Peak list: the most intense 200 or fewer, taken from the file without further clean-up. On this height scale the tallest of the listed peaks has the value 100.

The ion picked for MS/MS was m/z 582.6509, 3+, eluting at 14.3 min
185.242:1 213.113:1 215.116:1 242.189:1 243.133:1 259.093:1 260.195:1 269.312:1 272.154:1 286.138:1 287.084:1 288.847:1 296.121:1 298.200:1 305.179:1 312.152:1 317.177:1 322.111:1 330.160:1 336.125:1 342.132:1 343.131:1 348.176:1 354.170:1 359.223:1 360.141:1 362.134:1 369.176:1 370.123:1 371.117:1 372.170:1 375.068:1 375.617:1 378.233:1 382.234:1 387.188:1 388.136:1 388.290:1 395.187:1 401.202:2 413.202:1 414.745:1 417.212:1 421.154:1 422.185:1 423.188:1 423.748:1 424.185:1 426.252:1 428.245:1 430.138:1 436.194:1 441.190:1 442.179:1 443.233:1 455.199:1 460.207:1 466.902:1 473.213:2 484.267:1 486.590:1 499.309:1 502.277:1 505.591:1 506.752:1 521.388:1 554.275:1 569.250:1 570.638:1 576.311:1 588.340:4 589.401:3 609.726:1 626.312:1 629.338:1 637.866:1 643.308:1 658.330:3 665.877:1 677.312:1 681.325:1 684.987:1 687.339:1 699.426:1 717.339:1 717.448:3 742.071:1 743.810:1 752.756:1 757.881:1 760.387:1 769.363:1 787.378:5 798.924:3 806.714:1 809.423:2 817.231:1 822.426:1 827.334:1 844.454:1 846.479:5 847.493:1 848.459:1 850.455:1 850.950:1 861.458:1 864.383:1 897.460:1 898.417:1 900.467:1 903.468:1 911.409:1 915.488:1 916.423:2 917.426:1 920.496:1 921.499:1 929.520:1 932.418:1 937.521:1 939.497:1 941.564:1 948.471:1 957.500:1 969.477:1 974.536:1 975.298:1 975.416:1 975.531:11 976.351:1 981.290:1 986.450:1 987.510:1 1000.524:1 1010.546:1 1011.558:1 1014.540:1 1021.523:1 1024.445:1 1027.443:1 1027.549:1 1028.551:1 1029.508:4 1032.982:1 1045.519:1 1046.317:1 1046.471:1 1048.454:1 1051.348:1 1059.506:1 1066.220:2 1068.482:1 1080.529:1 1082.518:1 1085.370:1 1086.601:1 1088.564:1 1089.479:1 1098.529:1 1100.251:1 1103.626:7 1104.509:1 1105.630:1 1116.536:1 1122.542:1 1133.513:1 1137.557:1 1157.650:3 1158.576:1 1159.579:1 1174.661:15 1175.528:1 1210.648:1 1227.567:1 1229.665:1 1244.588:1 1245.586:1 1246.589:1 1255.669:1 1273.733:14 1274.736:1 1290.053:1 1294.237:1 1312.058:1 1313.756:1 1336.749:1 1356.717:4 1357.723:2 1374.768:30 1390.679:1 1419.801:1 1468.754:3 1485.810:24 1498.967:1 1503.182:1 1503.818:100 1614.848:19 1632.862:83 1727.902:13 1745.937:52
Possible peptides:
1) IEETVAKEEESLKLK, 99%
Mods: none
Theoretical neutral mass: 1744.9458 Da
Error: -8.6 ppm
Share of listed intensity explained: 76%
Bond coverage: 11 of 14
Species: Rattus norvegicus
Order not shown by the fragments: E10-L12, L14-K15
Peak assignments: [(242.189, "y2-H2O"), (243.133, "b2"), (259.093, "EE internal"), (260.195, "y2"), (272.154, "TVA internal"), (312.152, "ETV-H2O internal"), (330.160, "ETV internal"), (342.132, "EET-H2O internal"), (343.131, "EET-H2O internal M+1"), (359.223, "y6²⁺"), (360.141, "EET internal"), (369.176, "KEE-H2O internal"), (370.123, "EEE-H2O internal"), (387.188, "KEE internal"), (388.136, "EEE internal"), (388.290, "y3"), (401.202, "ETVA internal"), (414.745, "y7-H2O²⁺"), (423.748, "y7²⁺"), (428.245, "VAKE internal"), (554.275, "b5-H2O"), (717.448, "y6"), (900.467, "b8"), (975.531, "y8"), (1029.508, "b9"), (1086.601, "y9-NH3"), (1103.626, "y9"), (1174.661, "y10"), (1227.567, "b11-H2O"), (1273.733, "y11"), (1274.736, "y11 M+1"), (1374.768, "y12"), (1468.754, "b13-H2O"), (1485.810, "y13-H2O"), (1503.818, "y13"), (1614.848, "y14-H2O"), (1632.862, "y14"), (1745.937, "prec")]

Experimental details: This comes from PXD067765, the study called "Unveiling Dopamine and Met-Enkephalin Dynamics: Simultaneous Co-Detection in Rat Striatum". The sample derives from Rattus norvegicus. Conditions of this sample: material: striatal slice releasate; extract: C18 microbead capture. The peptides went into the measurement without being digested by a protease. For these measurements the instrument was timsTOF Pro 2.